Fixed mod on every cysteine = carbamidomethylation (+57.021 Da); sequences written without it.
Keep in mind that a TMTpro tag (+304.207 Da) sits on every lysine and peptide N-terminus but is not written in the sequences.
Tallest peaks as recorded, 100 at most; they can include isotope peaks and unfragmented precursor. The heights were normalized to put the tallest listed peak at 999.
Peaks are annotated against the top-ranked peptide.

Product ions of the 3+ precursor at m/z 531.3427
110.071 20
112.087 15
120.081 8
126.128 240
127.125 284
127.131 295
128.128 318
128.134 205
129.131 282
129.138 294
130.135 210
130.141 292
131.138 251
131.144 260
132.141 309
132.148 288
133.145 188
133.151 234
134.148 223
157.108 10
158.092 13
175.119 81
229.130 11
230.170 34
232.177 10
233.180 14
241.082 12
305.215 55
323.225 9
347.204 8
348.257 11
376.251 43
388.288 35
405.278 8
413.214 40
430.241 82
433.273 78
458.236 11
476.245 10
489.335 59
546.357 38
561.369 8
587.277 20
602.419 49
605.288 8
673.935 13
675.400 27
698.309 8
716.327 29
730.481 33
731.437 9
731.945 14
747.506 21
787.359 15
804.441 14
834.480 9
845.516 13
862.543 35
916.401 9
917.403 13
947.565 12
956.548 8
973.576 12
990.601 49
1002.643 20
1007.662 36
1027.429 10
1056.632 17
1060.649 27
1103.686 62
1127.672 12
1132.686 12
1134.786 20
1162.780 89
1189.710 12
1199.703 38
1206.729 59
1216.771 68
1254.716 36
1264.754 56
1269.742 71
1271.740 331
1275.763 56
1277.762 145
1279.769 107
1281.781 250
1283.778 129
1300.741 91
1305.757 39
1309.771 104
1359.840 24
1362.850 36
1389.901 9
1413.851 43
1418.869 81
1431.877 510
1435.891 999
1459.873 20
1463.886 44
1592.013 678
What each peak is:
- 175.119: y1
- 430.241: y4
- 862.543: y5
- 990.601: y6
- 1103.686: y7
- 1216.771: y8
- 376.251: b1
- 489.335: b2
- 602.419: b3
- 730.481: b4
- 1162.780: b5
- 673.935: b7^2
- 157.108: y1-H2O
- 158.092: y1-NH3
- 229.130: y2-NH3
- 413.214: y4-NH3
- 845.516: y5-NH3
- 973.576: y6-NH3
- 348.257: a1
- 1134.786: a5
- 1592.013: precursor
- 112.087: imm. R-NH3
- 305.215: tag ion
- 126.128: reporter
- 127.125: reporter
- 127.131: reporter
- 128.128: reporter
- 128.134: reporter
- 129.131: reporter
- 129.138: reporter
- 130.135: reporter
- 130.141: reporter
- 131.138: reporter
- 131.144: reporter
- 132.141: reporter
- 132.148: reporter
- 133.145: reporter
- 133.151: reporter
- 134.148: reporter
Best hit: ALLQKPSAR
Estimated probability: 0.90
Close rivals: none found
Modified residues: only the fixed ones
Molecular formula: C59[13C]14H128N16[15N]4O18
Calculated monoisotopic mass: 1591.0067 Da
From protein: Metabotropic glutamate receptor 2 (Grm2, P31421)
Measured neutral mass: 1591.006 Da

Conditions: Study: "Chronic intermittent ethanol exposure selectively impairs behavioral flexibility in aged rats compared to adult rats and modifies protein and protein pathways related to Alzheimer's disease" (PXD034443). Species sampled: Rattus norvegicus. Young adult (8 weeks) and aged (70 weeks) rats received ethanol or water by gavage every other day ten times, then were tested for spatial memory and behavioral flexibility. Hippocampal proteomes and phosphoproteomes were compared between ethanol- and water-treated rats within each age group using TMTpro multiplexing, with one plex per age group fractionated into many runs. The sample: material: hippocampus; time: young adult (8 weeks old at start); tmt mix: ethanol gavage and water gavage rats; fraction: 23. Peptides were produced with trypsin as the protease. The mass spectrometer was Q Exactive HF.